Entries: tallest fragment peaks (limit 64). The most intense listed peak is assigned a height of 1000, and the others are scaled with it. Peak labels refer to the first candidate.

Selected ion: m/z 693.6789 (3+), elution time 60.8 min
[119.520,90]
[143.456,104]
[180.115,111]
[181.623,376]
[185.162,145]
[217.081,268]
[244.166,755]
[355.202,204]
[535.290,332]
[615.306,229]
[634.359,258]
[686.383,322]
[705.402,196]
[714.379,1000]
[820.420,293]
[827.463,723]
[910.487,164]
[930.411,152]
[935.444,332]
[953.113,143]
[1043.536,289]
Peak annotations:
y2: 244.166
y4: 535.290
y5: 634.359
y6: 705.402
y7: 820.420
y8: 935.444
b5: 615.306
b6: 714.379
b7: 827.463
b9: 1043.536
y3-NH3: 355.202
b8-H2O: 910.487
a6: 686.383
int(ES): 217.081
ID: LREESVLTDTDDAVYQPK [0.99]
Elemental formula: C89H143N23O34
Precursor error: -0.9 ppm
Bonds covered: 10 of 17
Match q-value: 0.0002
Order taken from the database: L1-S5, T8-D9, Y15-Q16, P17-K18

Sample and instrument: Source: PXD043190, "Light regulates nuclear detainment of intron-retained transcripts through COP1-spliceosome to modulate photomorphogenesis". The sample was obtained from Arabidopsis thaliana. Peptides were generated by digestion with trypsin. The instrument was Orbitrap Fusion, and the fragmentation method was HCD.